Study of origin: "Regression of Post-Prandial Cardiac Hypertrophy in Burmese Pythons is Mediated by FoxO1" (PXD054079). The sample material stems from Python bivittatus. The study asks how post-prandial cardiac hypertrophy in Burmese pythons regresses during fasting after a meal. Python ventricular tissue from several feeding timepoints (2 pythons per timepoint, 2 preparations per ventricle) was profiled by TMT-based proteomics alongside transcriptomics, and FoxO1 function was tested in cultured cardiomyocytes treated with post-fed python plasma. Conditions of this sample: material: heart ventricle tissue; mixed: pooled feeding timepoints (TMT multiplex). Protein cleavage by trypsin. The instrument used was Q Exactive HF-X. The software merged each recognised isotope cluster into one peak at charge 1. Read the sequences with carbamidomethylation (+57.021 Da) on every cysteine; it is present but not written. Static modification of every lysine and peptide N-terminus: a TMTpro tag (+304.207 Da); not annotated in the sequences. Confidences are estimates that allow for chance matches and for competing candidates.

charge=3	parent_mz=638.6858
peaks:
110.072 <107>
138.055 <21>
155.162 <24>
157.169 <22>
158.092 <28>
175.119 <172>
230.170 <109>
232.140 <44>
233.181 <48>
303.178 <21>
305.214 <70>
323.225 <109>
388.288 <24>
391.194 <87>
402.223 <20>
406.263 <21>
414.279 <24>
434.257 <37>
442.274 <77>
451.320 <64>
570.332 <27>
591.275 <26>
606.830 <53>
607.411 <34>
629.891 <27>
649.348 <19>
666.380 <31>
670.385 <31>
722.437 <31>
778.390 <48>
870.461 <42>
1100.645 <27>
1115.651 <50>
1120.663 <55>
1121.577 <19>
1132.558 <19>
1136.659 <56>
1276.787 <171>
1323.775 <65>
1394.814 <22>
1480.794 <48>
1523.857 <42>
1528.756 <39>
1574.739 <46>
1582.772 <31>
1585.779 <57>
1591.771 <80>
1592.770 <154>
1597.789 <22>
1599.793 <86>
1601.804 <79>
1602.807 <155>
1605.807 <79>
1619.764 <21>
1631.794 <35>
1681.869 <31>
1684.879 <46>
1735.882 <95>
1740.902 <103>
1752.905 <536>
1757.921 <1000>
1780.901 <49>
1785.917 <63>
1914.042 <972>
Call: ENTELKAESER (probable, 90%)
Chemical formula: C68[13C]14H138N18[15N]4O29 | Monoisotopic mass: 1913.0351 Da | Backbone bonds with an ion: 7 of 10 | Measured neutral mass: 1913.036 Da | Order not fixed by the main ion series: N2-T3, L5-K6, S9-E10
Fragment ions: 1914.042 is prec | 175.119 is y1 | 391.194 is y3 | 305.214 is intact tag | 1323.775 is b6 | 1136.659 is y7 | 1480.794 is y10 | 778.390 is b4 | 1523.857 is b8 | 434.257 is b1 | 158.092 is y1-NH3 | 591.275 is y5 | 1394.814 is b7 | 406.263 is a1 | 649.348 is b3